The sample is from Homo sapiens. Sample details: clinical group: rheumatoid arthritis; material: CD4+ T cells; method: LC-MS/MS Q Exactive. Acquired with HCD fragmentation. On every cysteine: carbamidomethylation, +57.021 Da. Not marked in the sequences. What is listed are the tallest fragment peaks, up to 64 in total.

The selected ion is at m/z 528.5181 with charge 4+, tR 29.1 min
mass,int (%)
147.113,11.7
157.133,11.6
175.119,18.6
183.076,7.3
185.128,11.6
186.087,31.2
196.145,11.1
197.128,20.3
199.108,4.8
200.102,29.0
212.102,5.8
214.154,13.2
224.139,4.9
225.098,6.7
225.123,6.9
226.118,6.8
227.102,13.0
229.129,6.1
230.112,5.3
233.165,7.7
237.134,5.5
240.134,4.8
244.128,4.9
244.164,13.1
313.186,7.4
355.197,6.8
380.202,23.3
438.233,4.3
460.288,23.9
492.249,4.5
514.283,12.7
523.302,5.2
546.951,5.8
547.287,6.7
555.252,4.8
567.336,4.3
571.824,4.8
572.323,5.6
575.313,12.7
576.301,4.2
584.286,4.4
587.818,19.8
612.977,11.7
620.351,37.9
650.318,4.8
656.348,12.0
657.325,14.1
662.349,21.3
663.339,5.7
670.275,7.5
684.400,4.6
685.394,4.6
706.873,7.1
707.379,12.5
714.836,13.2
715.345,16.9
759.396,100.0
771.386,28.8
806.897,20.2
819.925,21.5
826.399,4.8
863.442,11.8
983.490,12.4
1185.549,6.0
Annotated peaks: 157.133 int LA-CO, 175.119 y1, 185.128 int LA, 186.087 b3, 200.102 int AQ, 225.098 int SH, 244.128 int DK, 313.186 int AQL, 380.202 y7 2+, 460.288 y4, 492.249 y9 2+, 575.313 y5, 657.325 y12 2+, 662.349 y6, 714.836 y13 2+, 759.396 y7, 771.386 y14 2+, 806.897 y15 2+, 863.442 y16 2+, 983.490 y9, 1185.549 y11
Best candidate: GGAAQLALDKSDSHPSDALTR via the M+1 peak
Conf.: 90%
Modified residues: none; Chemical formula: C87H144N28O33; Explained intensity: 51%; Cleavages seen: 13 of 20; Species: Homo sapiens; Neutral mass: 2110.043 Da (M+1 peak)